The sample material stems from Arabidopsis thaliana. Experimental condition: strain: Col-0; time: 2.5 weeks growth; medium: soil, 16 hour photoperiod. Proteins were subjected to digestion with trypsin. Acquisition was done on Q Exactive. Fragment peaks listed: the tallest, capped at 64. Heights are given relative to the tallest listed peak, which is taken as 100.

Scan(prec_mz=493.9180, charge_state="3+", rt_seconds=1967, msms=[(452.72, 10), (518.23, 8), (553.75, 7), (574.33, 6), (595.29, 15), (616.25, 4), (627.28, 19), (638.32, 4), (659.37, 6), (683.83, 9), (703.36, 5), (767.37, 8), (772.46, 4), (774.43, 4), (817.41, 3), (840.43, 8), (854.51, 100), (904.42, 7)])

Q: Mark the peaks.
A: 452.72 y(8)++ | 518.23 y(9)++ | 553.75 y(10)++ | 595.29 y(11)-CH4SO++ | 627.28 y(11)++ | 638.32 y(6) | 683.83 y(12)++ | 703.36 y(7)-CH4SO | 767.37 y(7) | 840.43 y(8)-CH4SO | 904.42 y(8)

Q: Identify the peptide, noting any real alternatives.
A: ILFAMHELGM(ox)SSK
Confidence: almost certain, 99%

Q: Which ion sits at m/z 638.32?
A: The m/z 638.32 peak is y(6), meaning the last 6 residues (LGMSSK), charge 1+.

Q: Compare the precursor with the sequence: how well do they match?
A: The calculated m/z equals 493.9160; accordingly, the error equals +4.1 ppm.

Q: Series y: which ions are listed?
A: y6, y7, y8, y9, y10, y11 and y12.